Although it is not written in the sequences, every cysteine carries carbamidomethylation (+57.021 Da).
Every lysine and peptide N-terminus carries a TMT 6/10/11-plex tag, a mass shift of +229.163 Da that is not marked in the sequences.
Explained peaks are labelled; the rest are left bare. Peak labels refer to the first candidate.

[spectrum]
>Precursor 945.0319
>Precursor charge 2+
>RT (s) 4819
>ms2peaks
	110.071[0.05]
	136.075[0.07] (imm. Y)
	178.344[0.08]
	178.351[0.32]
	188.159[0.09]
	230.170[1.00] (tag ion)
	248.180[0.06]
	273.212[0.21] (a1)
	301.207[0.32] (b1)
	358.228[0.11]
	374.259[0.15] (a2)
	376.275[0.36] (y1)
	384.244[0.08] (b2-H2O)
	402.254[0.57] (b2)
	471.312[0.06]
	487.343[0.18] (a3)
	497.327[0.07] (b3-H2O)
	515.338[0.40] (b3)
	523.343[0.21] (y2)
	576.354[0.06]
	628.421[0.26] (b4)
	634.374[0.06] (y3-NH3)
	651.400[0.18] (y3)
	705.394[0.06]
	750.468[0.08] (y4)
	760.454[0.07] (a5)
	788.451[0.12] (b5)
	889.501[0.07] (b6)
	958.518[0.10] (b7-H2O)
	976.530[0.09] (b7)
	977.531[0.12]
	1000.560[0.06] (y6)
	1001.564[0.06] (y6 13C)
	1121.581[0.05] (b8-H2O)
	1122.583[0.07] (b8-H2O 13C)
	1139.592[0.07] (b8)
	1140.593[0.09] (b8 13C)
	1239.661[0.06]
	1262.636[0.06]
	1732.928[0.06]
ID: ATILCTSYVQFK (very strong)
Molecular formula: C81[13C]8H143N17[15N]2O23S | Share of listed intensity explained: 81% | Protein: Replication protein A 14 kDa subunit (RPA3, P35244) | Protein positions: 77-88 | Taxon: Homo sapiens | Precursor neutral mass: 1888.049 Da | Order not shown by the fragments: none

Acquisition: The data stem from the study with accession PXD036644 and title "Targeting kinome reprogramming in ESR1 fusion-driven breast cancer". The study covers Homo sapiens and Mus musculus. The sample: material: patient-derived xenograft tumor; clinical group: ER-positive breast cancer; fraction: 05. Enzyme used for proteolysis: trypsin. Instrument: LTQ Orbitrap (fragmentation by HCD).